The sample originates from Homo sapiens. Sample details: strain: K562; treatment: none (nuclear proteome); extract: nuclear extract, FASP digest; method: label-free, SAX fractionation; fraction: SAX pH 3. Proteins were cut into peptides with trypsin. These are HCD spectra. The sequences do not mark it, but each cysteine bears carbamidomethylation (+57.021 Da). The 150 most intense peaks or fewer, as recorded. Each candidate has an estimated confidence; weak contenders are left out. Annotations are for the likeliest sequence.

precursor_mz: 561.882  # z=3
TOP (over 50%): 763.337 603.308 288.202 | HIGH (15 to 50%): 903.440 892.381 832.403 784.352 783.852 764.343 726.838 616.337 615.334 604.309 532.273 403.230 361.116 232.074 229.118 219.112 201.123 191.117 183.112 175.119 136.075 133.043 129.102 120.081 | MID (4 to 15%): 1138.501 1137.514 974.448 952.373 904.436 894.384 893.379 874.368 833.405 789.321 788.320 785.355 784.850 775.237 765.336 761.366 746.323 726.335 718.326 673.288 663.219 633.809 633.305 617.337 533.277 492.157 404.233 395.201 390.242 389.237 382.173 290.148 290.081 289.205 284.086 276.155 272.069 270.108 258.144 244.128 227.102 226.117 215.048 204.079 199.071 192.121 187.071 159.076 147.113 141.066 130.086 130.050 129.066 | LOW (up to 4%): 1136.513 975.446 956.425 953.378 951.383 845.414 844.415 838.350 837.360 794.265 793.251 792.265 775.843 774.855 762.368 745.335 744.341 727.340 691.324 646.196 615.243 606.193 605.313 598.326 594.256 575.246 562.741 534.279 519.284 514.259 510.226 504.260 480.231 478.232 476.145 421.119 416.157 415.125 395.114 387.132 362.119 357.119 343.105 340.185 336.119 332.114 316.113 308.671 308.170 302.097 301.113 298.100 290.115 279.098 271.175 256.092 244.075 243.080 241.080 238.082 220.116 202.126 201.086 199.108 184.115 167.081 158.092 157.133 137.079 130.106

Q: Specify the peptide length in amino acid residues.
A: The peptide has 14 residues.

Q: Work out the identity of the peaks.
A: 175.119 (y1 +R); 288.202 (y2 +L); 403.230 (y3 +D); 532.273 (y4 +E); 603.308 (y5 +A); 763.337 (y6 +C); 382.173 (y6 2+); 892.381 (y7 +E); 232.074 (b2 +AC); 361.116 (b3 +E); 492.157 (b4 +M); 663.219 (b6 +NG); 792.265 (b7 +E); 158.092 (y1-NH3); 271.175 (y2-NH3); 514.259 (y4-H2O); 874.368 (y7-H2O); 343.105 (b3-H2O); 646.196 (b6-NH3); 775.237 (b7-NH3); 204.079 (a2); 298.100 (internal-GEE-H2O); 301.113 (internal-NGE); 316.113 (internal-GEE); 421.119 (internal-CEM); 476.145 (internal-GEEC); 133.043 (Imm-C(cam)); 289.205 (y2 iso1); 362.119 (b3 iso1); 404.233 (y3 iso1); 533.277 (y4 iso1); 534.279 (y4 iso2); 604.309 (y5 iso1); 605.313 (y5 iso2); 764.343 (y6 iso1); 893.379 (y7 iso1); 894.384 (y7 iso2)

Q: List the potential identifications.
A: {"ACEMNGEECAEDLR": "highly likely"}

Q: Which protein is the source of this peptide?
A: DNA-binding protein Ikaros (IKZF1, Q13422), residues 70 to 83.

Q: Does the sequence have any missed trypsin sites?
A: The peptide contains none.

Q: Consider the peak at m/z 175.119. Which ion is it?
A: The ion observed at m/z 175.119 is y1. It represents the last residue (R), charge 1+.

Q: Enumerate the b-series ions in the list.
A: b2, b3, b4, b6 and b7.